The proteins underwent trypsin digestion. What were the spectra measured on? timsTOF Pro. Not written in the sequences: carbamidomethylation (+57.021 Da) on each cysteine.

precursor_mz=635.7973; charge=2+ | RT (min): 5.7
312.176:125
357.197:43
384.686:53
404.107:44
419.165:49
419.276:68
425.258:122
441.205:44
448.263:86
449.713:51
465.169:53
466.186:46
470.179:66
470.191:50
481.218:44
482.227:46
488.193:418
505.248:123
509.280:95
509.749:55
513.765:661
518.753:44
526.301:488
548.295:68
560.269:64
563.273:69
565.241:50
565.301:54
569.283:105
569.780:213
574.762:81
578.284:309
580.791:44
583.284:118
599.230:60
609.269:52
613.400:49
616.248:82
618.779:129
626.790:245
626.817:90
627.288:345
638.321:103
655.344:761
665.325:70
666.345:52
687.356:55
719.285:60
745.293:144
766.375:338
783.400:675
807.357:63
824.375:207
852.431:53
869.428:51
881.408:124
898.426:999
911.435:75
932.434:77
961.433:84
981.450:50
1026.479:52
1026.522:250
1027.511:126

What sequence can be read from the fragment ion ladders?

Precursor: m/z 635.7973; charge: 2+; neutral mass: 1269.580 Da.

From a start of water plus a proton (19.018), the y ions read from the C-terminal end:
y2 312.176: +293.158 = maybe H + R; order not shown
y3 425.258: +113.082 = L/I
y4 526.301: +101.043 = T
y5 655.344: +129.043 = E
y6 783.400: +128.056 = Q
y7 898.426: +115.026 = D
y8 1026.522: +128.096 = K
Delta (MH+ - last y): 244.07 = maybe D + E; order not shown

Here is the b series, read from the N-terminus and starting from a proton (1.007):
b? 488.193: +487.186 = residues left unassigned
b? 616.248: +128.055 = Q
b? 745.293: +129.045 = E

What the steps support is {244.07}KDQETL{293.158}; they leave the rest open. Leu and Ile weigh the same, so both are written L.

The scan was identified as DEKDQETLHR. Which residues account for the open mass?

- DE: calculated 244.070, observed 244.07
- HR: calculated 293.160, observed 293.158
The peptide's calculated mass is 1269.595 Da.

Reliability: very high
Identified fragments:
- 312.18: y2
- 425.26: y3
- 441.21: y7-NH3^2
- 449.71: y7^2
- 470.18: b4-H2O
- 488.19: b4
- 505.25: y8-NH3^2
- 509.28: y4-NH3
- 513.77: y8^2
- 526.30: y4
- 569.28: y9-H2O^2
- 569.78: y9-NH3^2
- 578.28: y9^2
- 599.23: b5-NH3
- 616.25: b5
- 626.79: p-H2O^2
- 627.29: p-NH3^2
- 638.32: y5-NH3
- 655.34: y5
- 745.29: b6
- 766.38: y6-NH3
- 783.40: y6
- 881.41: y7-NH3
- 898.43: y7
- 1026.52: y8